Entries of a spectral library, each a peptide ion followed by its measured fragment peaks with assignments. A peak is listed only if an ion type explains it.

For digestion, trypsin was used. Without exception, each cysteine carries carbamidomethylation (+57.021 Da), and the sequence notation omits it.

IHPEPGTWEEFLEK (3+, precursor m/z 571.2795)
129.101 7 y1-18
130.064 12 y2-17^2+
159.092 45 immonium W
199.106 15 int. PE-28
227.100 14 int. PE
251.151 43 b2
258.146 22 y2-18
276.151 15 y2
450.716 9 b8-18^2+
477.244 22 b4
482.225 22 y7-17^2+
490.730 24 y7^2+
524.252 16 b9^2+
536.307 17 y4
565.278 88 p-18^3+
609.292 33 y10-18^2+
631.319 24 b6
647.341 16 y5-18
665.345 53 y5
714.362 33 b7-18
722.347 28 y12-18^2+
732.370 52 b7
776.380 12 y6-18
794.385 100 y6
900.411 7 b8-18
918.440 21 b8
980.461 64 y7
1047.481 7 b9
1120.544 3 y9-18
1138.514 9 y9
1158.499 7 b10-18
1176.519 5 b10
1217.579 23 y10-18
1235.579 7 y10
1305.603 9 b11-18
1323.604 52 b11
1436.627 4 b12
Confidence in the match: confident, 99%